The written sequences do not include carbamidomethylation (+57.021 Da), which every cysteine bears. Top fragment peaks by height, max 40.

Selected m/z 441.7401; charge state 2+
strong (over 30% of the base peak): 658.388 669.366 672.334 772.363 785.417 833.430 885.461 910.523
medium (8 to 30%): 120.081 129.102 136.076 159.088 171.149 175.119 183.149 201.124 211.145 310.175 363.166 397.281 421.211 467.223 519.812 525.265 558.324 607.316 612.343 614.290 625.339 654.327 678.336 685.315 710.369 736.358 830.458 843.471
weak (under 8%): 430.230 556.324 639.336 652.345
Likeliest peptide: PIFSQYK, probability 0.99
Modifications: none
Elemental formula: C43H63N9O11
Explained intensity: 37%
Source protein: Chlorophyll a-b binding protein, chloroplastic (LhcI-5, Q75VY6)
Protein positions: 142-148
Residues whose order the peaks leave open: S4-Q5
Identified fragments:
mz,ion
120.081,immonium F
129.102,y1-H2O
136.076,immonium Y
183.149,a2
211.145,b2
310.175,y2
363.166,int FSQ
421.211,y3-NH3
525.265,y4
654.327,y5-H2O
672.334,y5
736.358,b6
785.417,y6

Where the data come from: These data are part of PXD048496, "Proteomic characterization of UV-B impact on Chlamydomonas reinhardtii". Sample source (organism): Chlamydomonas reinhardtii. Recorded for this sample: material: cells, membrane-enriched pellet; treatment: control (UV-B blocked); time: 16 h; medium: High Salt Medium. The digest was prepared with trypsin. The instrument was Q Exactive HF.